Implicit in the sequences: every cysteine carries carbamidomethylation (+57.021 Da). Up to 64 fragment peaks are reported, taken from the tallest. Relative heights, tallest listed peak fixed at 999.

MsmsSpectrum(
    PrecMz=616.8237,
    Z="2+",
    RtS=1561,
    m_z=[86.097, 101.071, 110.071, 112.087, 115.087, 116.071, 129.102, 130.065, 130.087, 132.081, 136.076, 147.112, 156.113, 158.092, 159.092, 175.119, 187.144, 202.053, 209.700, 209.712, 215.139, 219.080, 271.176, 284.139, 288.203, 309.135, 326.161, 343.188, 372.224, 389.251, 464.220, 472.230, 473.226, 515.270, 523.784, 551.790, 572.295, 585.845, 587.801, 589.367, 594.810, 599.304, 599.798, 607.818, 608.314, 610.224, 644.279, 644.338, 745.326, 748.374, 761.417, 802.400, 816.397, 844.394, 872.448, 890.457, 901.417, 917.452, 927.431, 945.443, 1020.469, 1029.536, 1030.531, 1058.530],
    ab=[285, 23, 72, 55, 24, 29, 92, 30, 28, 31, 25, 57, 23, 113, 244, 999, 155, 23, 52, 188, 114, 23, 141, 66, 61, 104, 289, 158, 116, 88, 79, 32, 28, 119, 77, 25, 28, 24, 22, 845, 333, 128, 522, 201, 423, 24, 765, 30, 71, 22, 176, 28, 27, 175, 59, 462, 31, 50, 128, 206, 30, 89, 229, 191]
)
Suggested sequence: WREGDTVTIR
Confidence: secure, 99%
Elemental formula: C53H85N17O17
Monoisotopic mass: 1231.6309 Da
Mass error: +1.6 ppm
Intensity explained: 77%
Bonds covered: 8 of 9
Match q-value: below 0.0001
Protein match: Copper resistance protein A, multi-copper oxidase (copA, Q0JZ57)
Protein positions: 99-108
Assigned peaks: {"y1": 175.119, "y2": 288.203, "y3": 389.251, "y5": 589.367, "y7": 761.417, "y8": 890.457, "y9++": 523.784, "b2": 343.188, "b3": 472.230, "b5": 644.279, "b6": 745.326, "b7": 844.394, "b8": 945.443, "b8++": 473.226, "b9": 1058.530, "y1-NH3": 158.092, "y2-NH3": 271.176, "y3-NH3": 372.224, "y8-H2O": 872.448, "y9-NH3": 1029.536, "y9-NH3++": 515.270, "b2-NH3": 326.161, "b8-H2O": 927.431, "b8-H2O++": 464.220, "a7": 816.397, "a8": 917.452, "a9": 1030.531, "precursor-H2O++": 607.818, "precursor-NH3++": 608.314, "int(TI-CO)": 187.144, "int(TI)": 215.139, "imm. L/I": 86.097, "imm. R-NH3": 112.087, "imm. W": 159.092}

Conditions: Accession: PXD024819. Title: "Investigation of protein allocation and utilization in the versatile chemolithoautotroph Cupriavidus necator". The sample under study is from Cupriavidus necator H16. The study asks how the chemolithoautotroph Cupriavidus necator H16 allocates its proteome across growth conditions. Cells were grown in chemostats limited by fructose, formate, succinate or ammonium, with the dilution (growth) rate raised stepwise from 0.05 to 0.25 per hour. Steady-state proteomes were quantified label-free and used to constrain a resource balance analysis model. Recorded for this sample: strain: H16 (DSM 428); genome: GCA_000009285.2; material: whole cells; setting: chemostat steady state; medium: minimal medium, ammonium limitation (fructose carbon source); dilution rate: 0.20 per hour. Digest: trypsin. Precursors were fragmented using HCD; instrument: Q Exactive HF.